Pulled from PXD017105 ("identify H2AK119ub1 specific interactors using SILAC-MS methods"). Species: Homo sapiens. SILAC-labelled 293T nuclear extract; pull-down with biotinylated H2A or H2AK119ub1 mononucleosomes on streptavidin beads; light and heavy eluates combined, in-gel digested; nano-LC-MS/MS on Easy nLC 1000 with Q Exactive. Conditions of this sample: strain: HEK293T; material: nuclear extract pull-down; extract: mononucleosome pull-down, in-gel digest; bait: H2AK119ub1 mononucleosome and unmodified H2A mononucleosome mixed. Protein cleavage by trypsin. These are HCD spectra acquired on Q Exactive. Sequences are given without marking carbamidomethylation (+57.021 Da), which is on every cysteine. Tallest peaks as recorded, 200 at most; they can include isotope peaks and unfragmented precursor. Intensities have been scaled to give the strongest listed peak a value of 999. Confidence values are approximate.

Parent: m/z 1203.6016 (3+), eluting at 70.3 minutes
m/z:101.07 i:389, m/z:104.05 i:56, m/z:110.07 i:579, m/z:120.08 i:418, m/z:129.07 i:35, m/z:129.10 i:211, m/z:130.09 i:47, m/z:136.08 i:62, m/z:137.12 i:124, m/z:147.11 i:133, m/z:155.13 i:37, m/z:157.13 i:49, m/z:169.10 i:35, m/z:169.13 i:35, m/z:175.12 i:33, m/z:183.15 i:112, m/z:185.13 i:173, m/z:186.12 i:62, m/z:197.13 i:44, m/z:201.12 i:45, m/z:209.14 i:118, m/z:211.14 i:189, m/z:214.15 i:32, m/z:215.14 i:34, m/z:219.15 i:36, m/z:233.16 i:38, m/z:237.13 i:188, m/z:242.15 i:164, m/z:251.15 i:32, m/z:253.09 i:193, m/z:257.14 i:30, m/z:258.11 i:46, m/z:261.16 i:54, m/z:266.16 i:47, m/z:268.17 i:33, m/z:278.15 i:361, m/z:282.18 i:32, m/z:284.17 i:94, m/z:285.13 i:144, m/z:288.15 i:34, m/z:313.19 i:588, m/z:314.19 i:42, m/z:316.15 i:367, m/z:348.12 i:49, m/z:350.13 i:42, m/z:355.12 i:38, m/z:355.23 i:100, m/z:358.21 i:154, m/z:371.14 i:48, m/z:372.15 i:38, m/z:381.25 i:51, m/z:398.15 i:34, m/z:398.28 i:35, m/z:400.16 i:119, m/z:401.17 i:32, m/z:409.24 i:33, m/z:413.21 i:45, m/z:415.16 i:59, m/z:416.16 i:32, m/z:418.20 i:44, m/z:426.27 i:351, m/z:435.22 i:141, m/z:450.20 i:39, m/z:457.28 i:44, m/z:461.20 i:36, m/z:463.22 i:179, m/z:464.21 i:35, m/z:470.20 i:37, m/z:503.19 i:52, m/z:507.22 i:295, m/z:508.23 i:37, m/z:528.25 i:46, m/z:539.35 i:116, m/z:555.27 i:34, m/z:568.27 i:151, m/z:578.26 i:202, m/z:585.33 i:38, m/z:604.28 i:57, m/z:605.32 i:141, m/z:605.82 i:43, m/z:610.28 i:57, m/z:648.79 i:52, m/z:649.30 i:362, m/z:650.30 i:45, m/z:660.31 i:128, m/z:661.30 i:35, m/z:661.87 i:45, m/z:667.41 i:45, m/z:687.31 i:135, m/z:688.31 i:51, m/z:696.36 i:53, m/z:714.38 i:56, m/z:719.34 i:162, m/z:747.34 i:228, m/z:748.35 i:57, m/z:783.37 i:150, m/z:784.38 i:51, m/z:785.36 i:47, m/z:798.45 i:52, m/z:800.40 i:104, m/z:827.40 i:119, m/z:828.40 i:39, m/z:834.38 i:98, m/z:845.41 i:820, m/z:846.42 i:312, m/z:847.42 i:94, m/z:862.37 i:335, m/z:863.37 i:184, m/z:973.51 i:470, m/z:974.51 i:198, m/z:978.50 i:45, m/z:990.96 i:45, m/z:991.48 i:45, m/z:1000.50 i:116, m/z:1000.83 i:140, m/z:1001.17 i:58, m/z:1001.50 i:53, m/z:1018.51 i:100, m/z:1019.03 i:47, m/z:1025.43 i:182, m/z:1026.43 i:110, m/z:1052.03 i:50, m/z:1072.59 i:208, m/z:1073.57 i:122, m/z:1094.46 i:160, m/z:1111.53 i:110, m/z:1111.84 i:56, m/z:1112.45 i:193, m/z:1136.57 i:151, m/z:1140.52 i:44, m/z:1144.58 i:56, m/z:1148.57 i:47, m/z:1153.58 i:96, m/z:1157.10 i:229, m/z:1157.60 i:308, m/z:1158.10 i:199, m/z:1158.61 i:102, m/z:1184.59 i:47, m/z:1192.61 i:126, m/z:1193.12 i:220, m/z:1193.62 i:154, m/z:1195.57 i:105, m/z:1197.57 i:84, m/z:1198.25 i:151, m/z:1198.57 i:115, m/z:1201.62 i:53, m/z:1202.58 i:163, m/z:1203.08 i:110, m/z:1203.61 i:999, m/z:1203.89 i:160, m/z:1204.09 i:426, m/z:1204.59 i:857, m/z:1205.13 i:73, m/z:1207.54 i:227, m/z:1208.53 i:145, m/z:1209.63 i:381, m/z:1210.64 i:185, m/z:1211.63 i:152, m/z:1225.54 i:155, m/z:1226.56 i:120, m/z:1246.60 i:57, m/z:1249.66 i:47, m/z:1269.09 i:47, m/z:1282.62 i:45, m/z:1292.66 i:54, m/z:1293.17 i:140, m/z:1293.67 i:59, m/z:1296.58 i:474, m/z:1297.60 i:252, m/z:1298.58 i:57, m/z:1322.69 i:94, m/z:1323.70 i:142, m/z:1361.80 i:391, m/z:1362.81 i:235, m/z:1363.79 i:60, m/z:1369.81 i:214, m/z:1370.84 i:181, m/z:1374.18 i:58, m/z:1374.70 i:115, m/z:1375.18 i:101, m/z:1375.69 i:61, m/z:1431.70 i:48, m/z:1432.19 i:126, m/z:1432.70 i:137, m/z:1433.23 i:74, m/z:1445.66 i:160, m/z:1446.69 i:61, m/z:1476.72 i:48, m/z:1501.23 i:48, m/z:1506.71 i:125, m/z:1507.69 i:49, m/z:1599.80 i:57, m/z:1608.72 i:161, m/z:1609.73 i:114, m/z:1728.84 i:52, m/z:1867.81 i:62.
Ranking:
  SDLFFHDYSIAPLFVQENYIHVKPVAAGGDMK - 99%
PTMs: none
Elemental formula: C168H246N40O47S
Precursor mass error: +0.6 ppm
Explained intensity: 56%
Source protein: Replication factor C subunit 1 (RFC1, P35251)
Species: Homo sapiens
Precursor neutral mass: 3607.783 Da
Annotated peaks:
101.07  Imm-Q
104.05  Imm-M
110.07  Imm-H
120.08  Imm-F
129.07  int AG
129.10  y1-H2O
130.09  y1-NH3
136.08  Imm-Y
147.11  y1
157.13  int IA-CO
169.10  int AP
169.13  int PV-CO
183.15  int PL-CO
185.13  int IA
197.13  int PV
201.12  int SI
209.14  int HV-CO
211.14  int PL
233.16  int LF-CO
237.13  int HV
242.15  int VAA
251.15  int IH
253.09  int HD
257.14  int FH-CO
258.11  int QE
261.16  int LF
268.17  int PVA
278.15  y2
282.18  int IAP
285.13  int FH
288.15  a3
316.15  b3
358.21  int PLF
372.15  int QEN
400.16  int FHD
401.17  int FHD iso1
416.16  int HDY
435.22  a4
450.20  y4
457.28  int PLFV
463.22  b4
503.19  int HDYS
507.22  y5
508.23  y5 iso1
578.26  y6
604.28  b10-H2O++
605.32  y12++
610.28  b5
648.79  b11++
649.30  y7
650.30  y7 iso1
661.87  y13++
714.38  int PLFVQE
719.34  a6
747.34  b6
800.40  y15++
827.40  b14++
834.38  a7
845.41  y9
846.42  y9 iso1
847.42  y9 iso2
862.37  b7
863.37  b7 iso1
973.51  y10
974.51  y10 iso1
978.50  y18++
1025.43  b8
1026.43  b8 iso1
1052.03  y19++
1072.59  y11
1094.46  b9-H2O
1112.45  b9
1148.57  y21-NH3++
1157.10  y21++
1157.60  y21++ iso1
1158.10  y21++ iso2
1192.61  y22++
1193.12  y22++ iso1
1193.62  y22++ iso2
1207.54  b10-H2O
1209.63  y12
1210.64  y12 iso1
1225.54  b10
1269.09  b21++
1292.66  y24++
1293.17  y24++ iso1
1293.67  y24++ iso2
1296.58  b11
1297.60  b11 iso1
1374.18  b23-NH3++
1431.70  y26++
1506.71  b13
1599.80  y15
1728.84  y16